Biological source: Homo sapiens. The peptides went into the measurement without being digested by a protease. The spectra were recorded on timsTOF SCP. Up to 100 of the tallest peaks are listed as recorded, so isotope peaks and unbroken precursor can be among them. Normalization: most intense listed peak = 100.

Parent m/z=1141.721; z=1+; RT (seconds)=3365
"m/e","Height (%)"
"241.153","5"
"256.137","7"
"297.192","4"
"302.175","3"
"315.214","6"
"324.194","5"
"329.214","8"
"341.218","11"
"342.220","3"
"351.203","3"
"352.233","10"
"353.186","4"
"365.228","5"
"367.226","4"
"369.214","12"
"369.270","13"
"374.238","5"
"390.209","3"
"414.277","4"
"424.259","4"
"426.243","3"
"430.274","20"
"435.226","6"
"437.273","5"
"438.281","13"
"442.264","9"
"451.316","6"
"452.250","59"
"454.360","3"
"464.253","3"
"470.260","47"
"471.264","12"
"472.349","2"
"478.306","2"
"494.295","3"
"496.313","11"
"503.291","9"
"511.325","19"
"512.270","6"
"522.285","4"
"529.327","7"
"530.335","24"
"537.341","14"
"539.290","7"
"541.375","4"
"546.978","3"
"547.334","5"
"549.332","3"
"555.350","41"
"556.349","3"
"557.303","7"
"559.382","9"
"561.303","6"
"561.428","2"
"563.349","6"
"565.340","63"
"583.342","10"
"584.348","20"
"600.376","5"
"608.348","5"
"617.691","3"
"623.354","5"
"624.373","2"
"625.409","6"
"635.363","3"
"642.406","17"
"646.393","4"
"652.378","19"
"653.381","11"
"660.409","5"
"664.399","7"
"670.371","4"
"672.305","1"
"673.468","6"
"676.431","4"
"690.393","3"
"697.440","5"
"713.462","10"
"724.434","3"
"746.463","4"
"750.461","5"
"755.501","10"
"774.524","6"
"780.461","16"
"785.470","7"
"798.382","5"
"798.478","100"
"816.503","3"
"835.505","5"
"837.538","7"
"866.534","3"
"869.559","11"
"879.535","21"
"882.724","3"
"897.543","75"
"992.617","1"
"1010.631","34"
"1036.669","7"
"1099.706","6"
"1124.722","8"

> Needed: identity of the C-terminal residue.
L/I, leucine or isoleucine.

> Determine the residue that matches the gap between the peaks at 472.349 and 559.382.
That is a gap of 87.033, so it matches serine (S) (residue mass 87.032).

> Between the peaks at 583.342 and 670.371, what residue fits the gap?
It works out to 87.029, which fits serine (S) (residue mass 87.032).

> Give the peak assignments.
256.137 b3; 302.175 internal TIS; 329.214 internal ISK; 341.218 a4; 342.220 a4+i; 369.214 b4; 442.264 a5; 452.250 b5-H2O; 470.260 b5; 471.264 b5+i; 472.349 y4; 496.313 internal PALTI; 541.375 y5-H2O; 555.350 a6; 556.349 a6+i; 559.382 y5; 565.340 b6-H2O; 583.342 b6; 652.378 b7-H2O; 653.381 b7-H2O+i; 670.371 b7; 755.501 y7-H2O; 780.461 b8-H2O; 798.478 b8; 869.559 y8-NH3; 879.535 b9-H2O; 897.543 b9; 992.617 b10-H2O; 1010.631 b10; 1036.669 y10-H2O; 1124.722 prec-NH3

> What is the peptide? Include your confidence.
{"SPALTISKVLL": 0.99}

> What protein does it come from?
Ubiquitin-conjugating enzyme E2 D2 (UBE2D2, P62837), residues 94 to 104; the same sequence is also encoded elsewhere (other genes: 4).

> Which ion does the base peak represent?
At m/z 798.478: b8, corresponding to the first 8 residues (SPALTISK), charge 1+.

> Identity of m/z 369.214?
Assignment for m/z 369.214: b4, i.e. the first 4 residues (SPAL), charge 1+.

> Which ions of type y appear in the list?
y4 and y5.